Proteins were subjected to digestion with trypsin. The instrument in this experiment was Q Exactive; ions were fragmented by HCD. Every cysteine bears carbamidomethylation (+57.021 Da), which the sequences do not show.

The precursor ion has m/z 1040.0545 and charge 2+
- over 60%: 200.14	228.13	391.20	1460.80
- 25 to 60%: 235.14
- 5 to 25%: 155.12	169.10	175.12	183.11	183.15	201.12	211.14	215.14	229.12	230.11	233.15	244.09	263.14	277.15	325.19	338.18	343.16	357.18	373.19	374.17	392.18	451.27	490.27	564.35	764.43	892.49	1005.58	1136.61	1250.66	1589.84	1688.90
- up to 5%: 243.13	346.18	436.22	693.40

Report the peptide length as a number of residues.
Residue count: 17.

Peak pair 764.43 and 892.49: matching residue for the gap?
Subtraction gives 128.06, which matches the residue mass of glutamine (Q) (128.06).

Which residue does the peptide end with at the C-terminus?
Arginine [R].

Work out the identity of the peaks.
175.12 y1; 183.15 internal PL-28; 200.14 a2; 201.12 internal VE-28; 211.14 internal PL; 215.14 internal EL-28; 228.13 b2; 229.12 internal VE; 235.14 internal YV-28; 243.13 internal EL; 263.14 internal YV; 277.15 internal IY; 325.19 internal PLN; 338.18 y2; 373.19 b3-18; 374.17 b3-17; 391.20 b3; 451.27 y3; 490.27 b4; 564.35 y4; 693.40 y5; 764.43 y6; 892.49 y7; 1005.58 y8; 1136.61 y9; 1250.66 y10; 1460.80 y12; 1589.84 y13; 1688.90 y14

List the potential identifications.
- NIYVEPLNMLQAELLYR (very strong, 99%)

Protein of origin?
Phosphoenolpyruvate carboxylase (ppc, A0AAW4BCB9), residues 831 to 847.

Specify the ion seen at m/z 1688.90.
At m/z 1688.90 the ion is y14, which denotes the last 14 residues (VEPLNMLQAELLYR), charge 1+.

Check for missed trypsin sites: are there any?
None.